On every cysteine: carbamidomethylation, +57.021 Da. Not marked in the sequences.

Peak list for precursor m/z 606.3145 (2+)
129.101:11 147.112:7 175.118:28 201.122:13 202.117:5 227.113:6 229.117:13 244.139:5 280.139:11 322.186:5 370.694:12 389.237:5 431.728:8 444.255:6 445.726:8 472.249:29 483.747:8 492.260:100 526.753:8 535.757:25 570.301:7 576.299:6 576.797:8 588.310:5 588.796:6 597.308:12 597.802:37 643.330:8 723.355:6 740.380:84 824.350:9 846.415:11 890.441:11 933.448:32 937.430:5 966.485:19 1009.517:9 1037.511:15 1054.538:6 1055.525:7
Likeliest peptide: VESRPPSHFR
Confidence: confident
Chemical formula: C53H82N18O15
Precursor error: -5.2 ppm
Matched intensity: 69%
Backbone bonds with an ion: 5 of 9
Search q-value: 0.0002
Source protein: Anaerobic ribonucleoside-triphosphate reductase (Fjoh_4058, A5FCK4)
Taxon: Flavobacterium johnsoniae
Observed mass: 1210.614 Da
Identified fragments: 492.260 (y8 2+); 740.380 (y6); 597.802 (parent-NH3 2+); 472.249 (b4); 175.118 (y1); 966.485 (y8-NH3); 1037.511 (b9); 229.117 (b2); 201.122 (a2); 597.308 (parent-H2O 2+); 370.694 (y6 2+); 890.441 (b8); 1009.517 (a9); 643.330 (y5); 483.747 (y8-NH3 2+); 445.726 (b8 2+); 444.255 (a4); 723.355 (y6-NH3); 244.139 (internal SR); 322.186 (y2)

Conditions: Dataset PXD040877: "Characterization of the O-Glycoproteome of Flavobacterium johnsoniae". Material from Flavobacterium johnsoniae UW101 was analysed. The sample: strain: UW101; material: soluble fraction; extract: SDS-PAGE gel bands, trypsin digest. Cleaved with trypsin. Acquisition instrument: Orbitrap Fusion Lumos.